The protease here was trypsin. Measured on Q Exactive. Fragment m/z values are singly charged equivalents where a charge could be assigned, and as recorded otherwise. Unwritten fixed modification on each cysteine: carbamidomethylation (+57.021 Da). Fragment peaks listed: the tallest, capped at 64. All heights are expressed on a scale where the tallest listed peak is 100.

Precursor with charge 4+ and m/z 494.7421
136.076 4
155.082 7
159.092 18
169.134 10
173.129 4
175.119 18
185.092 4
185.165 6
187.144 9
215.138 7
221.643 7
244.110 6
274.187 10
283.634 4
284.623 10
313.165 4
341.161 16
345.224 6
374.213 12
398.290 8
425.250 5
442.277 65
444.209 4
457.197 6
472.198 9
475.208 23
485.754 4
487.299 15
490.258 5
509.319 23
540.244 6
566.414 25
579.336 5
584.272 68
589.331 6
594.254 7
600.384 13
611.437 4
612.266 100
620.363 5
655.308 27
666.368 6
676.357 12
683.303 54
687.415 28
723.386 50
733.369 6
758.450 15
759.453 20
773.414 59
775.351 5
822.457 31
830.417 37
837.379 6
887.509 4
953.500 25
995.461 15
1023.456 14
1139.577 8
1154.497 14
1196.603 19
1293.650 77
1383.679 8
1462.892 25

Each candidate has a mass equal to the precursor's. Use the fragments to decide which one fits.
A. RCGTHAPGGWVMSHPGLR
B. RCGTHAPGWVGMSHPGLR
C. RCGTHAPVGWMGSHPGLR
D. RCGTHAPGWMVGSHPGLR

The answer is RCGTHAPGWMVGSHPGLR, option D. b and y ion matches: 14 for A, 16 for B, 13 for C and 19 for D.

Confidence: confident, 99%
Peak assignments: b5 at 612.266; y12 at 1293.650; a5 at 584.272; y4 at 442.277; b6 at 683.303; y7 at 723.386; y16++ at 830.417; y8 at 822.457; a6 at 655.308; y9 at 953.500; b4 at 475.208; y11 at 1196.603; imm. W at 159.092; y1 at 175.119; internal PGW at 341.161; a9 at 995.461; b10 at 1154.497; b9 at 1023.456; internal PGWM at 472.198; y10 at 1139.577; y4++ at 221.643; internal PG at 155.082; b5-H2O at 594.254; y3 at 345.224; b8 at 837.379; y6 at 666.368; internal GW at 244.110; b4-H2O at 457.197; y4-NH3 at 425.250; y5 at 579.336